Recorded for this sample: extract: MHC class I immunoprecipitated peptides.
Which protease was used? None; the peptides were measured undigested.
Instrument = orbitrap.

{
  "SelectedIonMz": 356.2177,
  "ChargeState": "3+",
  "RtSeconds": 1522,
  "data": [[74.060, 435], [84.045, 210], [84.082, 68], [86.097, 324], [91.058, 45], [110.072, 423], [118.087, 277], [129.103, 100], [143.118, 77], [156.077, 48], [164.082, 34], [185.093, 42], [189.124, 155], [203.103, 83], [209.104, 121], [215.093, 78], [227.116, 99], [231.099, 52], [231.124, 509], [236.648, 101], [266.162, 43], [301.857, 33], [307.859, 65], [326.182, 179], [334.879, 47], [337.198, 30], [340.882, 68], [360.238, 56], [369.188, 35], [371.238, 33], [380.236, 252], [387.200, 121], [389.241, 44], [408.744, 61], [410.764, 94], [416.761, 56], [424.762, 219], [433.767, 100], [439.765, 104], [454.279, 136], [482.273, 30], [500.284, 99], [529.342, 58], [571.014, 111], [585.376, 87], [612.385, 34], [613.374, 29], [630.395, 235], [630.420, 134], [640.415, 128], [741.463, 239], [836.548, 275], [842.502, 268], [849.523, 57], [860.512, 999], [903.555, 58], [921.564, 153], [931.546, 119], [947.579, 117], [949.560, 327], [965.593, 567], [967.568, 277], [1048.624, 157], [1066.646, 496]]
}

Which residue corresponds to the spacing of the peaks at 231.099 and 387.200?
Observed difference: 156.101. Matching residue: arginine (R). Residue mass: 156.101.

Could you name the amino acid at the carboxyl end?
Valine [V].

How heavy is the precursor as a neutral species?
With 1.00728 as the proton mass, (m/z − 1.00728) × 3 = 1065.631 Da.

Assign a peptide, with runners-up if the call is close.
TERLIKHAV (prob. 0.99)

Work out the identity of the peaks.
a1	74.060
imm E-H2O	84.045
imm K-NH3	84.082
imm L/I	86.097
imm H	110.072
y1	118.087
y2	189.124
a2	203.103
internal-HA	209.104
b2	231.099
internal-KH	266.162
y3	326.182
internal-KHA	337.198
b3-H2O	369.188
b6++	371.238
b3	387.200
b7++	439.765
y4	454.279
b4-H2O	482.273
b4	500.284
a5	585.376
b5	613.374
b6	741.463
y7	836.548
b7-H2O	860.512
a8	921.564
b8-H2O	931.546
y8-H2O	947.579
b8	949.560
y8	965.593
p	1066.646